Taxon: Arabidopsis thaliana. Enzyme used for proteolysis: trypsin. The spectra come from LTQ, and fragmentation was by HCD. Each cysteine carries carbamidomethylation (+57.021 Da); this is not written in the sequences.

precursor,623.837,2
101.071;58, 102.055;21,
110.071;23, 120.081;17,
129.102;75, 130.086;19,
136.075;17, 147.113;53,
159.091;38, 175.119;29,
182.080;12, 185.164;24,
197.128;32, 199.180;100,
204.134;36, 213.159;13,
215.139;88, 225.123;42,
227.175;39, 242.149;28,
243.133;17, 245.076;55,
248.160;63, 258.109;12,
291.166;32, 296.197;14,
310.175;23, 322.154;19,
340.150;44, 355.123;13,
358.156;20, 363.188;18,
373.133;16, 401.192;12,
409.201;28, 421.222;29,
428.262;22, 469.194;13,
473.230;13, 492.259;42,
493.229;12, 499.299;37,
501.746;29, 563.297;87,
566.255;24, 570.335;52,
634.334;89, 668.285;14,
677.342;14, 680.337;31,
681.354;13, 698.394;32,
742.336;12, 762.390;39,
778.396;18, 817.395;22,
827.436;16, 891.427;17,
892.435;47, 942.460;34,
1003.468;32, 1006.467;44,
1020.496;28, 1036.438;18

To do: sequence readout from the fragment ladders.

Neutral mass 1245.659 Da (precursor m/z 623.837, 2+).

The y ladder begins at 19.018 (water plus a proton) and is read from the C-terminus:
y1 147.113: +128.095 = K
y2 248.160: +101.047 = T
y3 363.188: +115.028 = D
y5 563.297: +200.109 = a gap, perhaps L/I + S, or T + V
y6 677.342: +114.045 = N
y7 778.396: +101.054 = T
y8 892.435: +114.039 = N
y9 1020.496: +128.061 = Q
Subtracting the last y ion from MH+: 226.17 = a gap consistent with L/I + L/I

The steps fix {226.17}QNTN{200.109}DTK, where a mass stands for residues that they leave open.

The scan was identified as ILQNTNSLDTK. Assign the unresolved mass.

Gap 226.17 -> IL (226.168)
Gap 200.109 -> SL (200.116)
Whole peptide: calculated 1245.656 Da, measured 1245.659.

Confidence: confident
Ion assignments:
- a2, 199.180
- y5, 563.297
- y1-H2O, 129.102
- y2, 248.160
- imm Q, 101.071
- y1, 147.113
- y8, 892.435
- b2, 227.175
- y9-NH3, 1003.468
- y9-H2O^2, 501.746
- y9, 1020.496
- y1-NH3, 130.086
- y3, 363.188
- y7, 778.396
- y6, 677.342